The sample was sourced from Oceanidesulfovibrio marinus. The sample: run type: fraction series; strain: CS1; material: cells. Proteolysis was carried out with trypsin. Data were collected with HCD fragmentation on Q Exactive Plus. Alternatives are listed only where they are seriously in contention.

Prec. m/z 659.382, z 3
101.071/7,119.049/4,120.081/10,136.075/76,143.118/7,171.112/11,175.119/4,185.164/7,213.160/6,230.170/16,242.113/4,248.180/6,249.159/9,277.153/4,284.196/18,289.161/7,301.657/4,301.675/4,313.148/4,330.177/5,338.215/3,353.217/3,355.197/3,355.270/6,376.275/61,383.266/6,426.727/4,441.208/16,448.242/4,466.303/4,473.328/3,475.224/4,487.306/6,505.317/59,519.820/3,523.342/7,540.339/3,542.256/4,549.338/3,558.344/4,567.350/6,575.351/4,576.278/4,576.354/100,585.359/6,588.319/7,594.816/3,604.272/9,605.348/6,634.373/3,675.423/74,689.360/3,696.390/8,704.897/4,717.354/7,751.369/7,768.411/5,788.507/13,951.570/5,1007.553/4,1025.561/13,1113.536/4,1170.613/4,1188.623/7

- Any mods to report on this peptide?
  Yes, this peptide has a TMT 6/10/11-plex tag on K17.

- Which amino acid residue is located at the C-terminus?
  Lysine (K)

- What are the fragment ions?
  - 376.275: y1 +K(+229.16)
- 505.317: y2 +E
- 576.354: y3 +A
- 675.423: y4 +V
- 338.215: y4++
- 788.507: y5 +I
- 951.570: y6 +Y
- 696.390: y11++
- 171.112: b2 +LG
- 284.196: b3 +I
- 383.266: b4 +V
- 585.359: b6 +TT
- 1025.561: b11
- 1188.623: b12 +Y
- 487.306: y2-H2O
- 558.344: y3-H2O
- 466.303: b5-H2O
- 567.350: b6-H2O
- 1007.553: b11-H2O
- 1170.613: b12-H2O
- 143.118: a2
- 355.270: a4
- 185.164: int(IV-CO)
- 213.160: int(IV)
- 242.113: int(PGS)
- 249.159: int(YI-CO)
- 277.153: int(YI)
- 313.148: int(PGSA)
- 441.208: int(PGSAQ)
- 604.272: int(PGSAQY)
- 101.071: imm. Q
- 136.075: imm. Y
- 230.170: tag ion

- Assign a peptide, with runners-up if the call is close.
  LGIVTTPGSAQYIVAEK(+229.16)
Probability correct: 99%

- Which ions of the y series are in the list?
  y1, y2, y3, y4, y5, y6 and y11.

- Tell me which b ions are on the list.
  b2, b3, b4, b6, b11 and b12.

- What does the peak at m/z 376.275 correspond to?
  The peak at m/z 376.275 is y1: the last residue (K), charge 1+.

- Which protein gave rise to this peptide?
  TRAP transporter substrate-binding protein (E8L03_18850, A0ABX6NJM5), residues 29 to 45 (shared; other genes: 1).